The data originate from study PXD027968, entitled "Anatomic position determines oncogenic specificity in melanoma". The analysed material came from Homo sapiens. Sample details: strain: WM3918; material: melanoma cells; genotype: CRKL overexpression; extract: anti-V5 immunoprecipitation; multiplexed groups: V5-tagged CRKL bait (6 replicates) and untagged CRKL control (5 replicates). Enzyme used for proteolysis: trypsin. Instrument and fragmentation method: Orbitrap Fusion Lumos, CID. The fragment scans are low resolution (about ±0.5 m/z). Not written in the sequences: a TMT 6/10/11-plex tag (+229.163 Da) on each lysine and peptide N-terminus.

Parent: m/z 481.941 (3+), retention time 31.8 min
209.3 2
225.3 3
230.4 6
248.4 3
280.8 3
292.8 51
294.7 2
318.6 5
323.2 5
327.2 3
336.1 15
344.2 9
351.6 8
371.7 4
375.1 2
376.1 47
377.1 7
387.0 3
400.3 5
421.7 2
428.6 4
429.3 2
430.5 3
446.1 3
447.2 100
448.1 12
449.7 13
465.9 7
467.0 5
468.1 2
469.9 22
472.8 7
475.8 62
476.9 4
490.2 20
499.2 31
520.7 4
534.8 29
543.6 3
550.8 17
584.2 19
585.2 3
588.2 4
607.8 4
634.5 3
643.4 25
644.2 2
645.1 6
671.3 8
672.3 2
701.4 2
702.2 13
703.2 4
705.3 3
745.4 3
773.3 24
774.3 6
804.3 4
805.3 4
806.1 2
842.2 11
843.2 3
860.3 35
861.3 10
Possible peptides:
- NPFGGASHAK: 99%
Elemental formula: C59[13C]8H104N16[15N]2O17
Calculated monoisotopic mass: 1442.8036 Da
Intensity explained: 76%
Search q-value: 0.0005
Precursor neutral mass: 1442.801 Da
Ions assigned:
| m/z | ion |
|---|---|
| 376.1 | y1 |
| 447.2 | y2 |
| 584.2 | y3 |
| 292.8 | y3^2 |
| 671.3 | y4 |
| 336.1 | y4^2 |
| 371.7 | y5^2 |
| 400.3 | y6^2 |
| 428.6 | y7^2 |
| 550.8 | y9^2 |
| 344.2 | b1 |
| 588.2 | b3 |
| 645.1 | b4 |
| 702.2 | b5 |
| 351.6 | b5^2 |
| 773.3 | b6 |
| 860.3 | b7 |
| 499.2 | b8^2 |
| 534.8 | b9^2 |
| 490.2 | b8-H2O^2 |
| 475.8 | precursor-H2O^3 |
| 377.1 | y1 iso1 |
| 448.1 | y2 iso1 |
| 585.2 | y3 iso1 |
| 672.3 | y4 iso1 |
| 703.2 | b5 iso1 |
| 774.3 | b6 iso1 |
| 861.3 | b7 iso1 |